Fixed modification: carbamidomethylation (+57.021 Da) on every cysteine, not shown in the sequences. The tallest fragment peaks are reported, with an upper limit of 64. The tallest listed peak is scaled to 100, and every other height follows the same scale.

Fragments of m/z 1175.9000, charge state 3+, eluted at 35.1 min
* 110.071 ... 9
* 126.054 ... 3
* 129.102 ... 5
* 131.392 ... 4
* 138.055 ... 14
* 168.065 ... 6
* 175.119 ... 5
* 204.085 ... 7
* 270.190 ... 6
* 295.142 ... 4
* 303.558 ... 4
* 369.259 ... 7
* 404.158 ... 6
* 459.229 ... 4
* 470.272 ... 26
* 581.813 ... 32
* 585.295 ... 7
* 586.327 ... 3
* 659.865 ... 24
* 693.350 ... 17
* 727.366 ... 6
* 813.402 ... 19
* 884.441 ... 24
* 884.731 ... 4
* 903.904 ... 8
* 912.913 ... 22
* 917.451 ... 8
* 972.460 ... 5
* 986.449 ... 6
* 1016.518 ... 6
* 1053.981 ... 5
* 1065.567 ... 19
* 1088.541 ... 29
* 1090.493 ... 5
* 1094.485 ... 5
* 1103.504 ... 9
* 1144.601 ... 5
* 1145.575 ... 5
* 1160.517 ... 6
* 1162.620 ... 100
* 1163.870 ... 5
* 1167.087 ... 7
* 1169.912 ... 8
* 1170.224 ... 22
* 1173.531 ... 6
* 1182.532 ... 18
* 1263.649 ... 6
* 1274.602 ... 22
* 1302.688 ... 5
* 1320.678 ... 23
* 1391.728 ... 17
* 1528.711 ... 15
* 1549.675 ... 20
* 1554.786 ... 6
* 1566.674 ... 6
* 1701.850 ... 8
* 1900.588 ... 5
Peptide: RLVGEEEAGFGECDKFFYAGTPPAGLAADSHVK
P(correct): 99%
Runners-up: none close
Precursor mass error: +3.1 ppm
Intensity explained: 78%
Bond coverage: 18 of 32
Neutral mass: 3524.678 Da
Order taken from the database: R1-L2, G4-E7, G9-F10, C13-D14, K15-F16, P23-L26, S30-K33
Fragment annotation: 110.071: imm H, 129.102: y1-H2O, 270.190: b2, 295.142: int. FF, 369.259: b3, 404.158: int. CDK, 470.272: y4, 581.813: y12^2, 585.295: y5, 727.366: y7, 813.402: b7, 884.441: b8, 903.904: b16-H2O^2, 912.913: b16^2, 986.449: b17^2, 1065.567: y11, 1088.541: b10, 1094.485: b19-H2O^2, 1103.504: b19^2, 1144.601: y12-H2O, 1145.575: b11, 1162.620: y12, 1169.912: prec-H2O^3, 1170.224: prec-NH3^3, 1173.531: b21-H2O^2, 1182.532: b21^2, 1263.649: y13, 1274.602: b12, 1302.688: y14-H2O, 1320.678: y14, 1391.728: y15, 1528.711: b29^2, 1549.675: b14, 1554.786: y16, 1701.850: y17

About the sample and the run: Sample origin: Homo sapiens. Sample details: material: urine; clinical group: healthy; extract: protein fraction (ultrafiltration retentate, digested); fraction: fraction 7-9; method: LC-MS/MS, Q Exactive. MS/MS fragmentation: HCD.